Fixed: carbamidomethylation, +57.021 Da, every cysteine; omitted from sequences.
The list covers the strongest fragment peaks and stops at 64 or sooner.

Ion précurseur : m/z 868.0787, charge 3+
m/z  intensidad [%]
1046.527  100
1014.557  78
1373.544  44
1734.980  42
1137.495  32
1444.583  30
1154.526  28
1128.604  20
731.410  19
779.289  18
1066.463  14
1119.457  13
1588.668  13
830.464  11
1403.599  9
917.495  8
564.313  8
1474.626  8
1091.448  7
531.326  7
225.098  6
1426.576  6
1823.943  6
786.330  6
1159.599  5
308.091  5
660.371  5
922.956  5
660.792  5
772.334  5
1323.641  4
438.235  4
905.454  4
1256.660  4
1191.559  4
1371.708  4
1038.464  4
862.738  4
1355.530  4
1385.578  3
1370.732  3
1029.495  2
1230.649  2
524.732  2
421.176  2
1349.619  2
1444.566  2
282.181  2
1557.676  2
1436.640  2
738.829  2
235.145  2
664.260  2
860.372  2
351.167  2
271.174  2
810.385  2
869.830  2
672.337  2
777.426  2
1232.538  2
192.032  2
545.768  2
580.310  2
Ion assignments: 531.326 y5, 660.371 y6, 731.410 y7, 830.464 y8, 917.495 y9, 1014.557 y10, 1128.604 y11, 1256.660 y13, 1823.943 y18, 779.289 b7, 1119.457 b10, 1232.538 b11, 1403.599 b13, 1474.626 b14, 1588.668 b15, 1385.578 b13-H2O, 786.330 b15-NH3²⁺, 225.098 a2, 1091.448 a10
First choice: N(deam)HCGTHAPGWLNGANPSVAEGIVSR (95%)
Mods: deamidation on N1
Precursor mass error: +0.0 ppm
Share of listed intensity explained: 37%
Backbone bonds with an ion: 12 of 24
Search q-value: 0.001
Protein's organism: Nematostella vectensis
Precursor neutral mass: 2601.214 Da
Order taken from the database: N1-A7, P8-W10, G21-R25

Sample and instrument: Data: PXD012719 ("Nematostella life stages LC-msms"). The sample analysed here came from Nematostella vectensis. The peptides come from proteins digested with trypsin. Spectrometer: Q Exactive. The software merged each recognised isotope cluster into one peak at charge 1.